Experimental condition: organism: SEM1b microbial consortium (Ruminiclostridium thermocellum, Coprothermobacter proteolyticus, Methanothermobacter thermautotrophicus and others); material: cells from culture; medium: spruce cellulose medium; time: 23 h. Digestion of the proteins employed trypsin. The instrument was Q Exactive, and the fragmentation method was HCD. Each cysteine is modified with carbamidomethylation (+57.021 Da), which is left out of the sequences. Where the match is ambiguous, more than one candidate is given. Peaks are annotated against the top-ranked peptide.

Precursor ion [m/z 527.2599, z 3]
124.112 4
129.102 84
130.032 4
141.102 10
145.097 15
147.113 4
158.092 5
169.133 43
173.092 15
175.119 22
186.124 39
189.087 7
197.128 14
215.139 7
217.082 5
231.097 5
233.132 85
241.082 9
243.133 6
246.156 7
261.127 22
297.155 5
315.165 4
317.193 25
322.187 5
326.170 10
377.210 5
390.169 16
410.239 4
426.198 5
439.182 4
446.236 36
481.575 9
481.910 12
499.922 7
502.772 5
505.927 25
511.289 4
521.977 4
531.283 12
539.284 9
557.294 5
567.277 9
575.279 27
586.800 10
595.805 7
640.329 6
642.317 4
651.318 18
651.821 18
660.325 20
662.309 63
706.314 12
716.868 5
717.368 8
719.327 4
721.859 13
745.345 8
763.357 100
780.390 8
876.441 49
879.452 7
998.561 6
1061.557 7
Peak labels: 175.119 is y1 +R; 246.156 is y2 +A; 317.193 is y3 +A; 446.236 is y4 +E; 575.279 is y5 +E; 662.309 is y6 +S; 763.357 is y7 +T; 876.441 is y8 +I; 502.772 is y9^2 +K; 1061.557 is y10 +G; 531.283 is y10^2; 595.805 is y11^2 +E; 660.325 is y12^2 +E; 716.868 is y13^2 +L; 261.127 is b2 +M[+15.9949]L; 390.169 is b3 +E; 158.092 is y1-NH3; 745.345 is y7-H2O; 586.800 is y11-H2O^2; 651.318 is y12-H2O^2; 197.128 is b2-CH4SO; 326.170 is b3-CH4SO; 640.329 is b6-CH4SO; 233.132 is a2; 505.927 is parent-CH4SO^3; 186.124 is internal-GK; 189.087 is internal-TS; 215.139 is internal-IT; 217.082 is internal-SE; 243.133 is internal-LE; 297.155 is internal-EGK-H2O; 315.165 is internal-EGK; 651.821 is y12-H2O^2 13C; 717.368 is y13^2 13C
Peptide call: M[+15.9949]LEEGKITSEEAAR 99%
Modifications: oxidation on M1
Chemical formula: C64H110N18O26S
Share of listed intensity explained: 68%
Bond coverage: 13 of 13
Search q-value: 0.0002
Protein: YvlB/LiaX N-terminal domain-containing protein (Cthe_2130, A3DHA6)
Position in protein: 43-56
Precursor neutral mass: 1578.758 Da
Order not shown by the fragments: none